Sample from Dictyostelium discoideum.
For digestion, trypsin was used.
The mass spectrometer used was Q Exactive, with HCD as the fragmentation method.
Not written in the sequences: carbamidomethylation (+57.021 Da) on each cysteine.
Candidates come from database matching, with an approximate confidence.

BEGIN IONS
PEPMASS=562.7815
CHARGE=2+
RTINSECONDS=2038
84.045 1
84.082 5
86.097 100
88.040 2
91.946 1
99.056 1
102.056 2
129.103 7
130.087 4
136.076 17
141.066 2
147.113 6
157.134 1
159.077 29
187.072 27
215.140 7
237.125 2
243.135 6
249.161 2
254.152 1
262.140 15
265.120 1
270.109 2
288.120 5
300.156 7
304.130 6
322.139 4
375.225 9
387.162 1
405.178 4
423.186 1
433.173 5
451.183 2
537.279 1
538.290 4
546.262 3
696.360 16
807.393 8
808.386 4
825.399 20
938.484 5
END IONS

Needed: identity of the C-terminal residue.
Lysine, i.e. K.

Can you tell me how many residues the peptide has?
The peptide is 10 residues long.

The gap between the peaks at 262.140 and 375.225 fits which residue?
The match is leucine or isoleucine (L/I): gap 113.085, residue mass 113.084.

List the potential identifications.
{"DAIEGTYIDK": "99%"}

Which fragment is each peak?
147.113 y1, 262.140 y2, 375.225 y3, 538.290 y4, 696.360 y6, 825.399 y7, 938.484 y8, 187.072 b2, 300.156 b3, 129.103 y1-H2O, 130.087 y1-NH3, 807.393 y7-H2O, 88.040 a1, 159.077 a2, 215.140 IE-CO internal, 237.125 TY-CO internal, 243.135 IE internal, 265.120 TY internal, 270.109 EGT-H2O internal, 288.120 EGT internal, 304.130 GTY-H2O internal, 322.139 GTY internal, 451.183 EGTY internal, 84.045 imm(E-H2O), 84.082 imm(K-NH3), 86.097 imm(L/I), 102.056 imm(E), 136.076 imm(Y)

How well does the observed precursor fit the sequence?
Against the calculated m/z of 562.7771, the error is +7.8 ppm.

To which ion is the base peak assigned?
The peak at m/z 86.097 belongs to imm(L/I), i.e. the immonium ion of leucine or isoleucine.